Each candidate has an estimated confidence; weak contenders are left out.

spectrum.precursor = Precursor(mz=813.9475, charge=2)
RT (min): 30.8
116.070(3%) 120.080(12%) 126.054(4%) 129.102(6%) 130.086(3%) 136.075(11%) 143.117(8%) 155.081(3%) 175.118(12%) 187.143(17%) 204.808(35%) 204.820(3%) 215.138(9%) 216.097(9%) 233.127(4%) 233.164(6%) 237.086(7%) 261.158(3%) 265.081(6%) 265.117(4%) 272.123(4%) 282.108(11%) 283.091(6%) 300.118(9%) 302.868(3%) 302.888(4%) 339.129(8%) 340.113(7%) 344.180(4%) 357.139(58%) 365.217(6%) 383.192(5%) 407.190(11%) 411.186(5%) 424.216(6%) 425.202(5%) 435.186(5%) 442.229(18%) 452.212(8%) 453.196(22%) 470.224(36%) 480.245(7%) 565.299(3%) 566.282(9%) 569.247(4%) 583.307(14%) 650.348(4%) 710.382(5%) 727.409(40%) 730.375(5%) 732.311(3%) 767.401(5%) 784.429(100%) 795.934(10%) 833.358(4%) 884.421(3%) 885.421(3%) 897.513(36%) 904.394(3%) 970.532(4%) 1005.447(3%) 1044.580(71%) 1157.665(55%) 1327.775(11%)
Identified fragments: 784.429 y8; 1044.580 y10; 357.139 b3; 1157.665 y11; 727.409 y7; 470.224 b4; 897.513 y9; 453.196 b4-NH3; 442.229 a4; 583.307 b5; 175.118 y1; 120.080 F immonium; 1327.775 y13; 282.108 b2-H2O; 566.282 b5-NH3; 300.118 b2; 339.129 b3-H2O; 452.212 b4-H2O; 340.113 b3-NH3; 283.091 b2-NH3; 365.217 internal IGPP; 233.164 internal IF-CO; 730.375 b6; 767.401 y8-NH3; 710.382 y7-NH3; 272.123 a2; 565.299 b5-H2O; 261.158 internal IF; 155.081 internal GP
Best candidate: [+42.0106]-QEGIIFIGPPSSAIR
Estimated confidence: 65%
Neutral mass: 1625.880 Da

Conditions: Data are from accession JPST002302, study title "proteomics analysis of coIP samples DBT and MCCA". Sample source (organism): Mus musculus. Experimental condition: treatment: anti-MCCA antibody pull-down. The peptides come from proteins digested with trypsin. Mass spectrometer Q Exactive, fragmentation HCD.